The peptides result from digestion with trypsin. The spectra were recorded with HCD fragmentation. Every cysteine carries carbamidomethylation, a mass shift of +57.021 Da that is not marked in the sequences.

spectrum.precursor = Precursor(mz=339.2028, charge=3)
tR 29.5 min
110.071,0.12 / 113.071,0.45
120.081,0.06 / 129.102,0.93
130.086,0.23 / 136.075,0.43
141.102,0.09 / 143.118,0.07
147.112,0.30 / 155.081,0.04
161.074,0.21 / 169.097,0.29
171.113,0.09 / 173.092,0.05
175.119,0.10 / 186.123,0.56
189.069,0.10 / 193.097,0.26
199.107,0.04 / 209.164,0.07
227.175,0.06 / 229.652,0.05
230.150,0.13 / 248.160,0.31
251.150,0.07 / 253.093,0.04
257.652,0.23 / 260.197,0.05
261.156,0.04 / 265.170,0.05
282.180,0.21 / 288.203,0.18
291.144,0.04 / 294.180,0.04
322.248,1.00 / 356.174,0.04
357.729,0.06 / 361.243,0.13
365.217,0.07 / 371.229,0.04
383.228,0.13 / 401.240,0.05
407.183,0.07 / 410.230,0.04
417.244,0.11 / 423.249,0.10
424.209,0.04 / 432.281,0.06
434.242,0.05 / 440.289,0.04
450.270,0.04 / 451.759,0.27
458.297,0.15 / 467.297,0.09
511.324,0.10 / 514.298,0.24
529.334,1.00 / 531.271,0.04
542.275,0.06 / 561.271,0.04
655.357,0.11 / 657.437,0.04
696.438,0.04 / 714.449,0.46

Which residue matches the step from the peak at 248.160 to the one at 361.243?
The spacing comes out at 113.083. That corresponds to leucine or isoleucine (L/I), residue mass 113.084.

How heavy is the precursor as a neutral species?
The expression (m/z − 1.00728) × 3 evaluates to 1014.587 Da.

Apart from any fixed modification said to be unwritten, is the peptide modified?
No reportable modification.

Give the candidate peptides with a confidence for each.
IGMGKPAITK, 99%

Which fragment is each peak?
529.334 is y5+, 129.102 is y1-H2O+, 714.449 is y7+, 248.160 is y2+, 147.112 is y1+, 451.759 is y9++, 130.086 is y1-NH3+, 282.180 is internal PAI, 383.228 is internal PAIT, 230.150 is y2-H2O+, 361.243 is y3+, 655.357 is b7+, 511.324 is y5-H2O+, 423.249 is y8++, 171.113 is b2+, 143.118 is a2+, 357.729 is y7++, 432.281 is y4+, 265.170 is y5++, 696.438 is y7-H2O+